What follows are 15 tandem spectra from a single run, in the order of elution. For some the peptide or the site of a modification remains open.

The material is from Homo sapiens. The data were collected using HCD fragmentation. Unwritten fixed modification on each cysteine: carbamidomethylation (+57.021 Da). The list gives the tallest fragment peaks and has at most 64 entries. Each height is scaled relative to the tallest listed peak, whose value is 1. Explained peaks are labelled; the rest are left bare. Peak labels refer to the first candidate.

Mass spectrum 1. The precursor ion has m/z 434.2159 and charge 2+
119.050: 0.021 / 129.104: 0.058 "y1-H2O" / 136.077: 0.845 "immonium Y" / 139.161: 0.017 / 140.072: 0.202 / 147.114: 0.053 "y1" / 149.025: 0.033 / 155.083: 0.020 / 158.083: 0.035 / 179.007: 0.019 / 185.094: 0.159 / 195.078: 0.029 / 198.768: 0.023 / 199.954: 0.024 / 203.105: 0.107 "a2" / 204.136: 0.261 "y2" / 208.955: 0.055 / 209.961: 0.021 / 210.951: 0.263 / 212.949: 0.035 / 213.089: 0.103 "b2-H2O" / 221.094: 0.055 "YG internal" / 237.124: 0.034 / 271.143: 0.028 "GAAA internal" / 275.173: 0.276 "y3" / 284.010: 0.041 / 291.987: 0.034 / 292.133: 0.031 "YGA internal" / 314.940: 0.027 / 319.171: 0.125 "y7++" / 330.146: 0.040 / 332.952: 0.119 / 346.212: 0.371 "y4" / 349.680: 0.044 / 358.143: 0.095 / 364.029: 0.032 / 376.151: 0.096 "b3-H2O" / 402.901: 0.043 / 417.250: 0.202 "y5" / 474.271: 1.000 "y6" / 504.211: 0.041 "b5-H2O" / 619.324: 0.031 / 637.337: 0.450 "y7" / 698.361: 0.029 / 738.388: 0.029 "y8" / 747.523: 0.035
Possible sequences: {"Q[+0.9840]TYGAAAGK": 0.99}
Theoretical neutral mass: 866.4134 Da; Error: +4.4 ppm; Measured neutral mass: 866.417 Da

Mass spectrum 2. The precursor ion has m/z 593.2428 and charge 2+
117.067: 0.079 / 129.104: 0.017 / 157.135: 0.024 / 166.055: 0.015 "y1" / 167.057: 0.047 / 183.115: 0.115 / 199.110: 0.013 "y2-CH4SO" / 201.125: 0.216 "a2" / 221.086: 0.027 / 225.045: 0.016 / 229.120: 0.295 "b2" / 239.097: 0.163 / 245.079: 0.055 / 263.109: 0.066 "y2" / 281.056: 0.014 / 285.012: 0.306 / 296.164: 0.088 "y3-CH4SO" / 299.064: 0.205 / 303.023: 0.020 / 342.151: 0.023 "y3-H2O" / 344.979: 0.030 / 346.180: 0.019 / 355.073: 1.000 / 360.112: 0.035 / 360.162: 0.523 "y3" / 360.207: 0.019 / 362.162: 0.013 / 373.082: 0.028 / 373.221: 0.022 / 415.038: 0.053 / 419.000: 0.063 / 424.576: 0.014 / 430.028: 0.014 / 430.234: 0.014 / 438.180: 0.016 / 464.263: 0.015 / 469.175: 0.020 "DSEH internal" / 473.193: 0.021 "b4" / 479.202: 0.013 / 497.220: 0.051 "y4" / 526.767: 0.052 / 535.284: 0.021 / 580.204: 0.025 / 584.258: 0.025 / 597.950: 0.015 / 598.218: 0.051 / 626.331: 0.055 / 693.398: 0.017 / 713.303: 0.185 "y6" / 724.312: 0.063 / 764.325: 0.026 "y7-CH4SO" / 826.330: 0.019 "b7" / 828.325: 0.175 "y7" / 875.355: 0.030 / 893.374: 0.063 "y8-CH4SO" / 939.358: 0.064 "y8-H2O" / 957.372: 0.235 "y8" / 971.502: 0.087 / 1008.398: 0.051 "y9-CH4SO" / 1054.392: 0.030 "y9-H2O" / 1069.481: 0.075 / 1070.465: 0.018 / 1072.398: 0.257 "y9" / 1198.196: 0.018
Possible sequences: {"LDEDSEHPPM[+15.9949]": 0.99}
Theoretical neutral mass: 1184.4656 Da; Error: +4.6 ppm; Measured neutral mass: 1184.471 Da

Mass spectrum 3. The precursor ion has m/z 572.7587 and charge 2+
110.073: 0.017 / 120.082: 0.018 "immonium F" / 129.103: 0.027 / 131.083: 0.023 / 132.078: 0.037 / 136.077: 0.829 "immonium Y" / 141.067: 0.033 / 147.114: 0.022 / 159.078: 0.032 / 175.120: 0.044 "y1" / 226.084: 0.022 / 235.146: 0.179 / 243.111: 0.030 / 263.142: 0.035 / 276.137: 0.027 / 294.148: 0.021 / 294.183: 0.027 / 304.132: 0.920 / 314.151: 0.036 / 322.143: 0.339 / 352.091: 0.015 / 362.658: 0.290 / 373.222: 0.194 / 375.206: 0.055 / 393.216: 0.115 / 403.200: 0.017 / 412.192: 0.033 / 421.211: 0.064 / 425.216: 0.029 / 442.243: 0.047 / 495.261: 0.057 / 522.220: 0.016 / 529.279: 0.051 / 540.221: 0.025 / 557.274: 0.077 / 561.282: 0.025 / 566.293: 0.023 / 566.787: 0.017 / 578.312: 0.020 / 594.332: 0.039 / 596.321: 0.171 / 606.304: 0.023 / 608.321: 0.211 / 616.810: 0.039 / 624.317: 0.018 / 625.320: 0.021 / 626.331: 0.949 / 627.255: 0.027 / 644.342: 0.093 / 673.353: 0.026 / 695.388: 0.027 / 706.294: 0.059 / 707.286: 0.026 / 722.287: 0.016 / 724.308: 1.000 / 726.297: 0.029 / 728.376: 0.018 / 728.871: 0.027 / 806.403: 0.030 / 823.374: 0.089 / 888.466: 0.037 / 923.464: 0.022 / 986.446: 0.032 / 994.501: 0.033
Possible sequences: {"[+43.0058]-NYVKN[+0.9840]CFR": 0.20, "[+43.0058]-N[+0.9840]YVKNCFR": 0.10}
The peaks do not settle the modification site.
Measured neutral mass: 1143.503 Da

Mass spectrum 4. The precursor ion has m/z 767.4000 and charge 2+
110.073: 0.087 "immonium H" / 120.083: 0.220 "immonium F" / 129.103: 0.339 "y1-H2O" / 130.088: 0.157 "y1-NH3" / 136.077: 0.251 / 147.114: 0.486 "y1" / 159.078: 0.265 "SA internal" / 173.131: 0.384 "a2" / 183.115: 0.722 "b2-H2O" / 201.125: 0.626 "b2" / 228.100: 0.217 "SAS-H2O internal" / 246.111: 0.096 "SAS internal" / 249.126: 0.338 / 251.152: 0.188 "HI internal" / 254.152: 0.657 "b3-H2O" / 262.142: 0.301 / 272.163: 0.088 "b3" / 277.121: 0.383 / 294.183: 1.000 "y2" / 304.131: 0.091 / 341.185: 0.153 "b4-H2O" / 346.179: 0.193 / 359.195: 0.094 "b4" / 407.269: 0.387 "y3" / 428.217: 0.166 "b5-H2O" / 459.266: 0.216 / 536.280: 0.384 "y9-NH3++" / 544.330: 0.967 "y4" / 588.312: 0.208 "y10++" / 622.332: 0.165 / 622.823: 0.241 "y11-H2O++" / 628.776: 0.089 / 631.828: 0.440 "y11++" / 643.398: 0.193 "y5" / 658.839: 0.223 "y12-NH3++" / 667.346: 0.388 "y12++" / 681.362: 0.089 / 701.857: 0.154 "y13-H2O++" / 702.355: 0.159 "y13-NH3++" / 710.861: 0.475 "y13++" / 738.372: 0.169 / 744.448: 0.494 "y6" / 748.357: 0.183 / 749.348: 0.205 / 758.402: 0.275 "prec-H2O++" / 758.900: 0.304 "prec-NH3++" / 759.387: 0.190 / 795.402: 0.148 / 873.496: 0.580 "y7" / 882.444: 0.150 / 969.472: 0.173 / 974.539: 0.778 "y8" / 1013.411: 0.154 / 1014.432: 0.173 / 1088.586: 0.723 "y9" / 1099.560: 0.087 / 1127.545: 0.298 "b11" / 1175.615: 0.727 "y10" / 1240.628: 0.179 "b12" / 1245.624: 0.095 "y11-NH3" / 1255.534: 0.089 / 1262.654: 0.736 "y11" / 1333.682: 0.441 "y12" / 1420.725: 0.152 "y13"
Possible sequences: {"LSASSNTETVHIFK": 0.99}
Theoretical neutral mass: 1532.7835 Da; Error: +1.3 ppm; Measured neutral mass: 1532.785 Da

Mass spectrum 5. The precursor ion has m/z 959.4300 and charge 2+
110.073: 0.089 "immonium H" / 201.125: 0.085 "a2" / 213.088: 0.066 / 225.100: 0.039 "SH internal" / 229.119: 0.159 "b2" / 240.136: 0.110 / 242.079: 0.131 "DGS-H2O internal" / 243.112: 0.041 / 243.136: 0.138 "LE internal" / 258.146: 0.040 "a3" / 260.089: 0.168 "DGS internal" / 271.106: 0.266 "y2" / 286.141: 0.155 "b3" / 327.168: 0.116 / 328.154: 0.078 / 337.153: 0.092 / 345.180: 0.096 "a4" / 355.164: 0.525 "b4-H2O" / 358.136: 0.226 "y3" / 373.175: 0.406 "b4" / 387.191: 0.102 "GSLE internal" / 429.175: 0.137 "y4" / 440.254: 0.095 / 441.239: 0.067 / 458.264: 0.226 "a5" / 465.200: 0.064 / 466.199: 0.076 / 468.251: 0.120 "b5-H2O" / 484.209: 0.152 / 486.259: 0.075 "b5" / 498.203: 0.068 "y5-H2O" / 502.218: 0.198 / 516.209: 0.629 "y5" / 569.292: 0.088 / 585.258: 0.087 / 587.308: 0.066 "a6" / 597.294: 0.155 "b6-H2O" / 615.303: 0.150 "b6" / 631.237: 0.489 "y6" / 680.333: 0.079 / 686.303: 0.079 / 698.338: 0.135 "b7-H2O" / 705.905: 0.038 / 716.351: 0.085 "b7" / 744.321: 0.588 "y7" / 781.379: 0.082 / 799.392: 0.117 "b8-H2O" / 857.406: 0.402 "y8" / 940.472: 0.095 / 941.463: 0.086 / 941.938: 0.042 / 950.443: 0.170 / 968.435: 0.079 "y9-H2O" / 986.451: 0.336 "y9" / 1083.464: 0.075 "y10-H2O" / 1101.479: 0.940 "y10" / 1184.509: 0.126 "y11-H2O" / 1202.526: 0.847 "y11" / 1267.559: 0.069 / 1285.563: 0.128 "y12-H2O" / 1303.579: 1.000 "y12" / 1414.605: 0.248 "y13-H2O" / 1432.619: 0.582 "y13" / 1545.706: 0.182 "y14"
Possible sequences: {"LDGSLETTN[+0.9840]EILDSASHD": 0.90}
Theoretical neutral mass: 1916.8487 Da; Error: -1.7 ppm; Measured neutral mass: 1916.845 Da

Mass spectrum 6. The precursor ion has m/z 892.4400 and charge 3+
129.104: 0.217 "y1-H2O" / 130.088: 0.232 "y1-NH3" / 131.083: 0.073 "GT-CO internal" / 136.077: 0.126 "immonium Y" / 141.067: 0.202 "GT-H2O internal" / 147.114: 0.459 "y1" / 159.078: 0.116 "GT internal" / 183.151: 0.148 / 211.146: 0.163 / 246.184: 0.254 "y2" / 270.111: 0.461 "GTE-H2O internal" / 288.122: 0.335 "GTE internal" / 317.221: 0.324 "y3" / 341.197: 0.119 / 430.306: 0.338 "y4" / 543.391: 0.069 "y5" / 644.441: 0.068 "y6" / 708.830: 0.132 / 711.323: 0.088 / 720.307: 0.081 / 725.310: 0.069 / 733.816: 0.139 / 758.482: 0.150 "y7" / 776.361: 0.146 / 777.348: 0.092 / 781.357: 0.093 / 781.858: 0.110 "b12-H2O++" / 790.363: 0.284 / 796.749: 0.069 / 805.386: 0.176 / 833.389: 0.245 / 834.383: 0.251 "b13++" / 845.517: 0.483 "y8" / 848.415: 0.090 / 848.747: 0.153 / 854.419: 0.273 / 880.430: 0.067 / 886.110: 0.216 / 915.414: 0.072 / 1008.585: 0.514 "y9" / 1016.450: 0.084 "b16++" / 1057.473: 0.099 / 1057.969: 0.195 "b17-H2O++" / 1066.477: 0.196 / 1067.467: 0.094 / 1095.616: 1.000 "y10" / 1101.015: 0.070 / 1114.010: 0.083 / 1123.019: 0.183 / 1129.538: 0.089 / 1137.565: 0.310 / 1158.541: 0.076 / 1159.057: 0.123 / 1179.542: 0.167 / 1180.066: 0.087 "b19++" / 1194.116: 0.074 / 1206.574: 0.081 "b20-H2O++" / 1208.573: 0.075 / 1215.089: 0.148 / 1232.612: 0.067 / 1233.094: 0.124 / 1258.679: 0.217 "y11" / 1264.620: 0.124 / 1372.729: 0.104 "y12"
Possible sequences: {"[+42.0106]-CHFKKGTEICNYSYSNTILAVK": 0.98}
Theoretical neutral mass: 2674.2883 Da; Error: +3.7 ppm; Measured neutral mass: 2674.298 Da

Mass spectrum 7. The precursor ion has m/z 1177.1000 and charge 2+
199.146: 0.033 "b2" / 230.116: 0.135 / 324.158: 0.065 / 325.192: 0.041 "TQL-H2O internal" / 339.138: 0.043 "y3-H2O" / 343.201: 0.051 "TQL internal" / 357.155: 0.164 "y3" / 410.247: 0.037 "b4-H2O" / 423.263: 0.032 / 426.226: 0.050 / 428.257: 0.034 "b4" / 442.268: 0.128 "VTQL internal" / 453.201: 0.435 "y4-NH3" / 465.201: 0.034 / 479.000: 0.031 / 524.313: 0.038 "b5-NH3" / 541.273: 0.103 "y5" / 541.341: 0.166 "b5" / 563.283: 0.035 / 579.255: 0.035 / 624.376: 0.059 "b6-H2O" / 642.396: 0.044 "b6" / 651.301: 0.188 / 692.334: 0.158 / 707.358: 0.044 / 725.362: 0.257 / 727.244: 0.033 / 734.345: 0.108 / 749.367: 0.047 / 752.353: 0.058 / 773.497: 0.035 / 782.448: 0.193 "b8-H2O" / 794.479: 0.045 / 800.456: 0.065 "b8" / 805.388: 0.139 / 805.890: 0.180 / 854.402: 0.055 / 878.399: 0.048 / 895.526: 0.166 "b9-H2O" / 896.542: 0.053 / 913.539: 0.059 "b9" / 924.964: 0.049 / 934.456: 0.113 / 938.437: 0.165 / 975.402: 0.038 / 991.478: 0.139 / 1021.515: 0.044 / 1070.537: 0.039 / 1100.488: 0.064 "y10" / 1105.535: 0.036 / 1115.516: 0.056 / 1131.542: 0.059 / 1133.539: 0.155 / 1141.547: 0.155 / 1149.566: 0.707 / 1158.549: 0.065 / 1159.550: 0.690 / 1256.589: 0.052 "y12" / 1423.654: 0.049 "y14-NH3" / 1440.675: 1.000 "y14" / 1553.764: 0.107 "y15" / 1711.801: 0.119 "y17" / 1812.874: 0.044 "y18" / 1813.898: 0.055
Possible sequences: {"VVTQLTGTLPSGVTEDDVAIHSN": 0.90}
Theoretical neutral mass: 2352.1809 Da; Error: +1.9 ppm; Measured neutral mass: 2352.185 Da

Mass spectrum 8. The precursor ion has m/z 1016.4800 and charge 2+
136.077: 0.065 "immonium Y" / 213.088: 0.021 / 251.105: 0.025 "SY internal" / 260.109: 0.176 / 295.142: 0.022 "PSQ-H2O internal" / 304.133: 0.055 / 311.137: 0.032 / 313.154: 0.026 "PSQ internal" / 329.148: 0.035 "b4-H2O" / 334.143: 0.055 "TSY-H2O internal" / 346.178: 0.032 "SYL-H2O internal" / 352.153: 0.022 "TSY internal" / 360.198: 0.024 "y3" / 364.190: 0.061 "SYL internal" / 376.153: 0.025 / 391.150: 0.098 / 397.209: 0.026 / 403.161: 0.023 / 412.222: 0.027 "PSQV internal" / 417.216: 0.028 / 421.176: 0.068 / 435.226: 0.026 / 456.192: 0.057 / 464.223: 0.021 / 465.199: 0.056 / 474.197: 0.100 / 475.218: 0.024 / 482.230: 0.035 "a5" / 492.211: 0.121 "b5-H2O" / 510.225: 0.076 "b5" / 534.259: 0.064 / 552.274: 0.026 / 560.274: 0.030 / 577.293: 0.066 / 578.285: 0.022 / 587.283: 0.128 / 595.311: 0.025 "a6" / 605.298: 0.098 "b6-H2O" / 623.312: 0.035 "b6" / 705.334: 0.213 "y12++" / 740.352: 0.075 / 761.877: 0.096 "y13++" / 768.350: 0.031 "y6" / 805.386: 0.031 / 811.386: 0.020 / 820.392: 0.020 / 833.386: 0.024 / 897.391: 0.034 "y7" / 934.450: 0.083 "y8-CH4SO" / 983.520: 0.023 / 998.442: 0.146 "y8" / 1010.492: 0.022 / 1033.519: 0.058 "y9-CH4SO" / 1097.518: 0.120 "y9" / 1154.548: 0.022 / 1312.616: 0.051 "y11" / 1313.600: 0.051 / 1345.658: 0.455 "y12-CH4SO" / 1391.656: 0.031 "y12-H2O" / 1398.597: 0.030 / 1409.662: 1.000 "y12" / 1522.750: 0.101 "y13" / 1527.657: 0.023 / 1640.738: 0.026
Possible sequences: {"ASTSYLPSQVTEM[+15.9949]FNQGR": 0.90}
Theoretical neutral mass: 2030.9368 Da; Error: +4.3 ppm; Measured neutral mass: 2030.945 Da

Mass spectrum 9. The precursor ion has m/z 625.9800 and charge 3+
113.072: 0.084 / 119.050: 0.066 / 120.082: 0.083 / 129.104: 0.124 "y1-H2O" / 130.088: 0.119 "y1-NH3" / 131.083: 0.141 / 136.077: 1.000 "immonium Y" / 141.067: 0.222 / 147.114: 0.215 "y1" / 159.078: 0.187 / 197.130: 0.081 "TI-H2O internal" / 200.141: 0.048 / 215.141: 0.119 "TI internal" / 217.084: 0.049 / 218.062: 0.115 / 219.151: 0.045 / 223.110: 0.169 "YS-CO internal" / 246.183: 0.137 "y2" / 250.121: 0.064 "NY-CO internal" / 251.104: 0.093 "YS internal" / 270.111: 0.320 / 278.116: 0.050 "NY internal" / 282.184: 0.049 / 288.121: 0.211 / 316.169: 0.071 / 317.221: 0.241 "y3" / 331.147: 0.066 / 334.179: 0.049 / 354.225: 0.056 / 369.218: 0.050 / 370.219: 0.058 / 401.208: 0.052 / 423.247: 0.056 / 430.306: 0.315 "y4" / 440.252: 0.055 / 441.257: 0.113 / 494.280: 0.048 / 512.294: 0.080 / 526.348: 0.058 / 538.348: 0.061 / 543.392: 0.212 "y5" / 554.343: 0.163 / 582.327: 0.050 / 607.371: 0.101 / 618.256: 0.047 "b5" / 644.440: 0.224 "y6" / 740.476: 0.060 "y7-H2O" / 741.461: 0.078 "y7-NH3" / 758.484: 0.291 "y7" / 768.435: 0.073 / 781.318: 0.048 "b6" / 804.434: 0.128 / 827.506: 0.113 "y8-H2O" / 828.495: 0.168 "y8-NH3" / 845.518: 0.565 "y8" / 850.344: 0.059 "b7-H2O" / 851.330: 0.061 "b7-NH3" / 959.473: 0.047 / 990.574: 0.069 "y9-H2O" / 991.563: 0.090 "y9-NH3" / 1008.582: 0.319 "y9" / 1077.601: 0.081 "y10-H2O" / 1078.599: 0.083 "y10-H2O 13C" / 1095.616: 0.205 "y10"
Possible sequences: {"TEICNYSYSNTILAVK": 0.95}
Theoretical neutral mass: 1874.9084 Da; Error: +5.2 ppm; Measured neutral mass: 1874.918 Da

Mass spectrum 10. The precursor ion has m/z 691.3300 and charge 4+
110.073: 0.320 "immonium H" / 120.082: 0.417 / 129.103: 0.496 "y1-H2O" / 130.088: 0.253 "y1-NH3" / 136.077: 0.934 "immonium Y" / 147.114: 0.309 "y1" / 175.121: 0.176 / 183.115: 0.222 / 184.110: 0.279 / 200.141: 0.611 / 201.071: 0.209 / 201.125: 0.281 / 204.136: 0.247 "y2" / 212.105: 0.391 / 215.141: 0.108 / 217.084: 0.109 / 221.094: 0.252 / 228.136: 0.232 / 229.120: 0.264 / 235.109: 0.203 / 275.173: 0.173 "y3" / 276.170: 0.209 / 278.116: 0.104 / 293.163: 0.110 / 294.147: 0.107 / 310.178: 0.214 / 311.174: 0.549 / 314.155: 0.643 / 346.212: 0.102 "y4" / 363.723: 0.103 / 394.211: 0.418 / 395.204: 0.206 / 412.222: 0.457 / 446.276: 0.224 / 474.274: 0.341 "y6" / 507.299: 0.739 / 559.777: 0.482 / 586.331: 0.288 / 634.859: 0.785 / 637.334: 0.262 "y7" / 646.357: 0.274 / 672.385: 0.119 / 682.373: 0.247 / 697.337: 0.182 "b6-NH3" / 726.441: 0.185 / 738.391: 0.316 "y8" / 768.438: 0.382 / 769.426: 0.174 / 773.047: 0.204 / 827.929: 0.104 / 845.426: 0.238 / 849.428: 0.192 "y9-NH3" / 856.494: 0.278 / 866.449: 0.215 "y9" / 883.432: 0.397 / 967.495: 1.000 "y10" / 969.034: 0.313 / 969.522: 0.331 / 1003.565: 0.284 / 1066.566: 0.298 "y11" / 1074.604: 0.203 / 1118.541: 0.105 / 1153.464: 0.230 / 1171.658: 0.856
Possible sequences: {"[+42.0106]-TTNEILDSASHDCPLVTQTYGAAAGK": 0.90}
Theoretical neutral mass: 2761.2865 Da; Error: +1.6 ppm; Measured neutral mass: 2761.291 Da

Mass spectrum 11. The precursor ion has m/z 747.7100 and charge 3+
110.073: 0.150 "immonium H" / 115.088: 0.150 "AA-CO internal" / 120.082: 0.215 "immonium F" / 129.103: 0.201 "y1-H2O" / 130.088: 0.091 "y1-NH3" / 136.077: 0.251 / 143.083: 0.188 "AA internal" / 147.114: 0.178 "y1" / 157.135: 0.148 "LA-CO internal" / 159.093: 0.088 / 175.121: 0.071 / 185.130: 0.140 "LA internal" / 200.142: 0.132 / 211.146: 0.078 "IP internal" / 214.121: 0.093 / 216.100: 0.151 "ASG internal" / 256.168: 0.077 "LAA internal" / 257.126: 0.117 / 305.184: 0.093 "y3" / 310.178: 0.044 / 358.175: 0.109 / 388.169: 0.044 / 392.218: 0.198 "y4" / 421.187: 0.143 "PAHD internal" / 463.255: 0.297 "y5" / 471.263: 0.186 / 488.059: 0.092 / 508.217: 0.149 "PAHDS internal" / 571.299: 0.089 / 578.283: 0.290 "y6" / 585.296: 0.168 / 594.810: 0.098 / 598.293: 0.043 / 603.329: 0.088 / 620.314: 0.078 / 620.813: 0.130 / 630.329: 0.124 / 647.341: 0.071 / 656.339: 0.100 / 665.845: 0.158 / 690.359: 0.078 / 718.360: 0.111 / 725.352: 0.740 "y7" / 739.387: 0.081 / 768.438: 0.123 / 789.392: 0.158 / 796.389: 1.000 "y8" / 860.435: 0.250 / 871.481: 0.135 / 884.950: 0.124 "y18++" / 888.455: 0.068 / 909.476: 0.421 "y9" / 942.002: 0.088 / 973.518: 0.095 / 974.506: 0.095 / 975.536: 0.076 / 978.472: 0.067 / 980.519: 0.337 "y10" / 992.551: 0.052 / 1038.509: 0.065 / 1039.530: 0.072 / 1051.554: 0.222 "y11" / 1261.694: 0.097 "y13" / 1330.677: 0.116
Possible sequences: {"[+43.0058]-ANMIPAHDSPLAALAFDASGTK": 0.99}
Theoretical neutral mass: 2240.0896 Da; Error: +8.3 ppm; Measured neutral mass: 2240.108 Da

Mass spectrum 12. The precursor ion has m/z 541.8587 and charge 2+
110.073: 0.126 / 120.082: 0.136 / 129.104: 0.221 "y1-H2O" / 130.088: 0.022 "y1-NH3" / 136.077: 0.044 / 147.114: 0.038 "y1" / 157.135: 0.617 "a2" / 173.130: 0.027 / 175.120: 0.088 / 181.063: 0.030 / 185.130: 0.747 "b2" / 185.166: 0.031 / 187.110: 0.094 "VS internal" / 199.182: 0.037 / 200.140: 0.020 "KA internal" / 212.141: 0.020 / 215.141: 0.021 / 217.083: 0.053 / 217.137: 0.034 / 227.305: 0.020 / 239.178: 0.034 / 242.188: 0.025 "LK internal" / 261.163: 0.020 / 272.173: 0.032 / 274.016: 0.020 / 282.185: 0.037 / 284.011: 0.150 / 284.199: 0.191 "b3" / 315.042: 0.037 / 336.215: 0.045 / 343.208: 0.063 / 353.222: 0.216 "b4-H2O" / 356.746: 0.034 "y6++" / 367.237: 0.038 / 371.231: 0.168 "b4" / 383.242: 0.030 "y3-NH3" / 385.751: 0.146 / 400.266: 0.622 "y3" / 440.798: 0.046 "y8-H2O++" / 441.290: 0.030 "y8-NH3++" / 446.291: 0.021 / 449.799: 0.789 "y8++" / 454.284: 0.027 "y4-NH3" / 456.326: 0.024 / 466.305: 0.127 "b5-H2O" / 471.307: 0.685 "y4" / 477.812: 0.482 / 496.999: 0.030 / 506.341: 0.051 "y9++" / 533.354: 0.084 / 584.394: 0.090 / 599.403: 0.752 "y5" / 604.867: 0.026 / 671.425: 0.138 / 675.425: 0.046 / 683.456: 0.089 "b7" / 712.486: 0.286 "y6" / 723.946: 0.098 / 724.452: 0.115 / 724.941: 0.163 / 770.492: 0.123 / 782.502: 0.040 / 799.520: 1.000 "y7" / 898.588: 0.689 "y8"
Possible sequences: {"AIVSLKAPRK": 0.99}
Theoretical neutral mass: 1081.6972 Da; Error: +5.2 ppm; Measured neutral mass: 1081.703 Da

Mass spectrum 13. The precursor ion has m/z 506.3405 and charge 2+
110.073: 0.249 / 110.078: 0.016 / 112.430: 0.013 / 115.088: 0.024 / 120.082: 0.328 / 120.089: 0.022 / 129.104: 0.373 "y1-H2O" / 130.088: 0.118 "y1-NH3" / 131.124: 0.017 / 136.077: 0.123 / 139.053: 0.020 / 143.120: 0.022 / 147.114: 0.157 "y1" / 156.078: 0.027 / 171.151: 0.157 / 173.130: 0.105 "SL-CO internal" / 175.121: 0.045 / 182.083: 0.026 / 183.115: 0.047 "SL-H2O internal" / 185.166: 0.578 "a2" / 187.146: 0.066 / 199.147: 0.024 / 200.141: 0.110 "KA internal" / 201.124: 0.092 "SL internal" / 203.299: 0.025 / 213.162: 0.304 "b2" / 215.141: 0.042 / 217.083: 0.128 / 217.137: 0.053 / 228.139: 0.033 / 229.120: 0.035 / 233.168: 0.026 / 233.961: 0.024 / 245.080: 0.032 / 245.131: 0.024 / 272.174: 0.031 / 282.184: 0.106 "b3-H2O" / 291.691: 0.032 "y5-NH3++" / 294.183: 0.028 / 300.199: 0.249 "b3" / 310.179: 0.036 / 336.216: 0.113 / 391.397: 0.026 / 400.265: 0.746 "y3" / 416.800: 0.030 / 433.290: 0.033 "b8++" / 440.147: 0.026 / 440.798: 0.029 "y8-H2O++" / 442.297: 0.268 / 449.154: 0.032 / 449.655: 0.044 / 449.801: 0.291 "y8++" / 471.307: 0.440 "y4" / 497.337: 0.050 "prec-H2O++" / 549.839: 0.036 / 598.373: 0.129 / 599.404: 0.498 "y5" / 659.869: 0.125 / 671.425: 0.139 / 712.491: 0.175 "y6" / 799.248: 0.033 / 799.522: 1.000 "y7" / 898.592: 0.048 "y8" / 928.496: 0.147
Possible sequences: {"IVSLKAPRK": 0.99}
Theoretical neutral mass: 1010.6600 Da; Error: +6.3 ppm; Measured neutral mass: 1010.666 Da

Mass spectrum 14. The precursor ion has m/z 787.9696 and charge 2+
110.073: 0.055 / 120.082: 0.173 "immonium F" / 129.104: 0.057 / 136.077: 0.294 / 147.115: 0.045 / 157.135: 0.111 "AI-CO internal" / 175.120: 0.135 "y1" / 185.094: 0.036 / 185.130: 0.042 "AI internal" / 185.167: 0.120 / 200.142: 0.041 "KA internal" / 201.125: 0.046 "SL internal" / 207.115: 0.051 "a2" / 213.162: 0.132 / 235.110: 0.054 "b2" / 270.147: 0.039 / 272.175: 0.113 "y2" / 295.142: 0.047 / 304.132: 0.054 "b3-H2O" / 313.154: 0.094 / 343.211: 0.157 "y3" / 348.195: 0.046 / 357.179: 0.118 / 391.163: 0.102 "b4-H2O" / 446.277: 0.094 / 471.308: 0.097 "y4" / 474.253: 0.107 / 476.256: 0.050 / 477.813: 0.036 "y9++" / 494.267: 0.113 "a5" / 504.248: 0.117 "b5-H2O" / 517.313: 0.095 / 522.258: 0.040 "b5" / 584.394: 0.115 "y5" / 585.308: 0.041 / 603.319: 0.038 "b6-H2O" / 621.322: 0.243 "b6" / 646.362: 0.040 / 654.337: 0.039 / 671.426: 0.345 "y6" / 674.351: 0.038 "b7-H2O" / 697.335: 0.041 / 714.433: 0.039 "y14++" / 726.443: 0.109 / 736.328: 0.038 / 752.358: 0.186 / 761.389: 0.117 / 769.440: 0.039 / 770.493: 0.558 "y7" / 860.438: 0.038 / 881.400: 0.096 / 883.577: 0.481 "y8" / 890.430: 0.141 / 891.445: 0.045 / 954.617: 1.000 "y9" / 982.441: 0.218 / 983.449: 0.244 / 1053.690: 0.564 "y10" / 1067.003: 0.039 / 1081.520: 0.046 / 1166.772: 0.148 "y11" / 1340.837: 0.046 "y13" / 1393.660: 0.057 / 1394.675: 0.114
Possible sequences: {"FSSSLVAIVSLKAPR": 0.99}
Theoretical neutral mass: 1573.9192 Da; Error: +3.5 ppm; Measured neutral mass: 1573.925 Da
Apparently also in the isolation window: VLMASTSYLPSQVTEMFNQGR (3+, m/z 787.06): b2 213.162, y6 752.358, y7 881.400, y9 1081.520, y12 1393.660

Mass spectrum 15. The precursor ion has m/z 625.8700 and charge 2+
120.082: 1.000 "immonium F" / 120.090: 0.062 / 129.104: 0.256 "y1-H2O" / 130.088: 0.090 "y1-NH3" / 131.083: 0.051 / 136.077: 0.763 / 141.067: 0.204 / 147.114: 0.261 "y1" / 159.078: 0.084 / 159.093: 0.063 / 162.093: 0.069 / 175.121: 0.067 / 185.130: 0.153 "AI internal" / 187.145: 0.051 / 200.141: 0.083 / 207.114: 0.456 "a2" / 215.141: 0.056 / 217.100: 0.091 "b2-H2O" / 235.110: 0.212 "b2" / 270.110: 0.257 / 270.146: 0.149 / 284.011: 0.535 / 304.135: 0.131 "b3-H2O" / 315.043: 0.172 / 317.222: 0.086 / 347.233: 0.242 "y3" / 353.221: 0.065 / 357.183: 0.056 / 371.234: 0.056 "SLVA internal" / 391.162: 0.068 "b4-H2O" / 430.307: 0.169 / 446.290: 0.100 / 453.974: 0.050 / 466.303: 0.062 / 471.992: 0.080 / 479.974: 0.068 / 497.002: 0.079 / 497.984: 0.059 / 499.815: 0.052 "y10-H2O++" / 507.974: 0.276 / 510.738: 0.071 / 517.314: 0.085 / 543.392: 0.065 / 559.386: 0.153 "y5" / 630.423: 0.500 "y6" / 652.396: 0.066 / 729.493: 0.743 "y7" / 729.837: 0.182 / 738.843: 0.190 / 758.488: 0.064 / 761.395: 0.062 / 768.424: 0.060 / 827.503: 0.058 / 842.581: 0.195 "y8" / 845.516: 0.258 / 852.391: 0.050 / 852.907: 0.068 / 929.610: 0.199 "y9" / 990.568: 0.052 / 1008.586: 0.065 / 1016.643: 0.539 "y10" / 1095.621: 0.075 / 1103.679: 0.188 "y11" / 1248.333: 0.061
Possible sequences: {"FSSSLVAIVSLK": 0.90}
Theoretical neutral mass: 1249.7282 Da; Error: -2.2 ppm; Measured neutral mass: 1249.725 Da